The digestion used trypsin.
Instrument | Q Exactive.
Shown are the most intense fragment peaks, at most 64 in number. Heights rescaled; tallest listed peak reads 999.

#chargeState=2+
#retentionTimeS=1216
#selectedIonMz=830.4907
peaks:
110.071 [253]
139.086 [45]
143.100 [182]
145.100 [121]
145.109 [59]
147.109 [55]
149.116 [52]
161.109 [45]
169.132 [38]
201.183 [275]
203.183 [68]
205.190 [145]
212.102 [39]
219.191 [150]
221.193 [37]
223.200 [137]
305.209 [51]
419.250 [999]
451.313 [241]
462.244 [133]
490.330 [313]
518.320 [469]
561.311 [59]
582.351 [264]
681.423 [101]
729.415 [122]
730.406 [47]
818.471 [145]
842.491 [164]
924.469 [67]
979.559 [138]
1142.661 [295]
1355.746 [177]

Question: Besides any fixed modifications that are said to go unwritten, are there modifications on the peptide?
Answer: Reportable modification: yes; an iTRAQ 8-plex tag on the N-terminus and an iTRAQ 8-plex tag on K9.

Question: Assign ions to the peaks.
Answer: y1 (451.31), y2 (582.35), y3 (681.42), y4 (818.47), y7 (1142.66), b1 (419.25), b2 (518.32), b4 (729.42), b5 (842.49), b6 (979.56), a2 (490.33), internal PN (212.10), internal PNLH (462.24), internal PNLHV (561.31), imm(H) (110.07), tag ion (305.21)

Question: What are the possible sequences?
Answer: (itraq8)-NVPNLHVMK(itraq8) [very strong]

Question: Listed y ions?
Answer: y1, y2, y3, y4 and y7.

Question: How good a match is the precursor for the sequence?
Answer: Theoretical m/z 830.4949; mass error -5.0 ppm.

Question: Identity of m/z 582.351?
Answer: Ion y2 is the peak at m/z 582.351: the last 2 residues (MK), charge 1+.

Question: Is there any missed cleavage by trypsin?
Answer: No site was missed.